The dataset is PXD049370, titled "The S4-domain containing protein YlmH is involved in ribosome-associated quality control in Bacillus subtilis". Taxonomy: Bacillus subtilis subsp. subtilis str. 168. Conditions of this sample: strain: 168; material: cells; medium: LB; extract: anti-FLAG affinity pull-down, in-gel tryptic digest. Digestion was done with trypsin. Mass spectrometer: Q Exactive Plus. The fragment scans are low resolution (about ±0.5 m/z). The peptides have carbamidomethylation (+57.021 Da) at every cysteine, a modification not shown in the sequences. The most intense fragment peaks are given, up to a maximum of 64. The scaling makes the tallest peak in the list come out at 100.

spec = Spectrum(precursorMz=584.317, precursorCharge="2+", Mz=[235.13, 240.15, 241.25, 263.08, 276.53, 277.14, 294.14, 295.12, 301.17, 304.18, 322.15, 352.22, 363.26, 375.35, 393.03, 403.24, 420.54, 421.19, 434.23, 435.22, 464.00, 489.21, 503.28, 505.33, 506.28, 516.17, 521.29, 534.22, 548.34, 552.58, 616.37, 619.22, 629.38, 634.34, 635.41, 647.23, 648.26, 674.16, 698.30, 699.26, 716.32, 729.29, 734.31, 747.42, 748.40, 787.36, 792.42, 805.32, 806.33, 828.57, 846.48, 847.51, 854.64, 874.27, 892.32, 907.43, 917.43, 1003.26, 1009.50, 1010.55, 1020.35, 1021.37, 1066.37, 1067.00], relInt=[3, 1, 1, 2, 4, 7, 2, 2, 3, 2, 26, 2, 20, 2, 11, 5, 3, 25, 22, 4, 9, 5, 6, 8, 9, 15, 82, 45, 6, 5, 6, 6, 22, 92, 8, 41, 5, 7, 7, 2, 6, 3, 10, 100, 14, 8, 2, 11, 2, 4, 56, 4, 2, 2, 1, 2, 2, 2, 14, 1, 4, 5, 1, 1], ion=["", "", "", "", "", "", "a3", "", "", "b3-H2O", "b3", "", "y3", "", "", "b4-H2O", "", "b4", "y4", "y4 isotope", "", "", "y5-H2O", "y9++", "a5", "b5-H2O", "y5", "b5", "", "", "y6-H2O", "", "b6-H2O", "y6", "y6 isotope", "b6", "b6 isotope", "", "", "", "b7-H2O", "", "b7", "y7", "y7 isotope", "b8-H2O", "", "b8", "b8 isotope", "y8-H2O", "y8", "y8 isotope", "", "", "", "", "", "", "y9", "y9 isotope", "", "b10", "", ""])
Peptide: TGYVLLSASEK
Reliability: 0.99
Modifications: none; Protein: Alkaline phosphatase synthesis sensor protein PhoR (phoR, P23545); Neutral mass: 1166.619 Da; Order taken from the database: T1-G2, S9-E10